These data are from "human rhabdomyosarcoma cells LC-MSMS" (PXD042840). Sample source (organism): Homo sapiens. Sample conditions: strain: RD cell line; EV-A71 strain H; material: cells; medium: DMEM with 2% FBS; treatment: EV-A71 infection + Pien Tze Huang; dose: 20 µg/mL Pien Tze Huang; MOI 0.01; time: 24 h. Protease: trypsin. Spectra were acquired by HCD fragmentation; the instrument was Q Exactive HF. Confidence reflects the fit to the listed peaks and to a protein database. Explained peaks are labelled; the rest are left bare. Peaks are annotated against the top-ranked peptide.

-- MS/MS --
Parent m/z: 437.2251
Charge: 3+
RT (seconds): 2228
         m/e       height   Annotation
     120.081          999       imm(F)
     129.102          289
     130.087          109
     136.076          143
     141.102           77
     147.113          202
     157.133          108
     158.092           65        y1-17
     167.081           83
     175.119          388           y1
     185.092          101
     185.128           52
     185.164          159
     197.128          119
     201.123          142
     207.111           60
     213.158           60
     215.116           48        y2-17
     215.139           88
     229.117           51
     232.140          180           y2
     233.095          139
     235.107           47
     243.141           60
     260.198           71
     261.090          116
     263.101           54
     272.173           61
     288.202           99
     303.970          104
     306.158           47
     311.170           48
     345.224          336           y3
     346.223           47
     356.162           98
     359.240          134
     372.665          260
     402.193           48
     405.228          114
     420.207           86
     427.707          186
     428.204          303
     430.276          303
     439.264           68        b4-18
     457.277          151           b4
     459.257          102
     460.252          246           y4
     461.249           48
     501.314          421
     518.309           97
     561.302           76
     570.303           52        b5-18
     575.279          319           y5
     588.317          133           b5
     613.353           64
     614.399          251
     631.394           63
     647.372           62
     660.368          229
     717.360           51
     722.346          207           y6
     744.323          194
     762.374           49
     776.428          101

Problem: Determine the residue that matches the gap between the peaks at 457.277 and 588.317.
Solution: The gap equals 131.040 and corresponds to methionine (M), which has a residue mass of 131.040.

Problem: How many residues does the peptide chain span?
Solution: 11 residues in total.

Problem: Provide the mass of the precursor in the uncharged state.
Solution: The value is 1308.653 Da, the product of (m/z − 1.00728) and 3.

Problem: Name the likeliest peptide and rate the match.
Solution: KNTIMFDDIGR - high
Probable second peptide in the scan: EMLAAALR, 2+, precursor 437.75. Ions: b2 261.090, y2 288.202, y3 359.240, y4 430.276, y5 501.314, y6 614.399